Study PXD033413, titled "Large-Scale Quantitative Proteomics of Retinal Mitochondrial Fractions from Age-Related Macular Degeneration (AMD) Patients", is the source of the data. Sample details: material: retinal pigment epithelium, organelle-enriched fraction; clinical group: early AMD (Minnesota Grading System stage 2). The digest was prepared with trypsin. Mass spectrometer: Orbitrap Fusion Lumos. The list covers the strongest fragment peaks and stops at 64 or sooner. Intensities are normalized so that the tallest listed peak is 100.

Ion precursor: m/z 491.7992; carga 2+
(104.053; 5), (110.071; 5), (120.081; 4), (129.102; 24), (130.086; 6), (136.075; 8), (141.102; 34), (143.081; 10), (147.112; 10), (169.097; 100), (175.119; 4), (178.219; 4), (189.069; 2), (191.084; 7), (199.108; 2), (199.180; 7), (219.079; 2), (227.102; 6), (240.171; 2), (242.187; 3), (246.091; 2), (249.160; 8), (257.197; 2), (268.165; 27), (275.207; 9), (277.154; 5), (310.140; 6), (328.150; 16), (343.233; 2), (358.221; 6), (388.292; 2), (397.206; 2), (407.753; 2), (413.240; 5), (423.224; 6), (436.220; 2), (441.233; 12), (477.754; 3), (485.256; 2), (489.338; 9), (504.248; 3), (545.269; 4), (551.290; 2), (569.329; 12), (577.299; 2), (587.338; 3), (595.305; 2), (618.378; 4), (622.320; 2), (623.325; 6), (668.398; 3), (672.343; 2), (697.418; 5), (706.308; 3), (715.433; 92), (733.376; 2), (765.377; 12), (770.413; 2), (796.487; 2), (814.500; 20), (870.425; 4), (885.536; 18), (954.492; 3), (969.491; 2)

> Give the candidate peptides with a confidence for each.
PAVPETLKK, probability 0.99

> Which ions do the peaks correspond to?
129.102	y1-H2O
130.086	y1-NH3
141.102	a2
147.112	y1
169.097	b2
199.108	internal-PE-CO
227.102	internal-PE
240.171	a3
242.187	internal-LK
257.197	y2-H2O
268.165	b3
275.207	y2
310.140	internal-PET-H2O
328.150	internal-PET
343.233	internal-TLK
358.221	y6++
388.292	y3
397.206	internal-AVPE
407.753	y7++
441.233	internal-PETL
489.338	y4
569.329	internal-PETLK
577.299	b6-H2O
595.305	b6
618.378	y5
697.418	y6-H2O
715.433	y6
796.487	y7-H2O
814.500	y7
885.536	y8

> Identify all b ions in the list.
b2, b3 and b6.

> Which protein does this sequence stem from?
Large ribosomal subunit protein uL30 (RPL7, P18124), residues 12 to 20.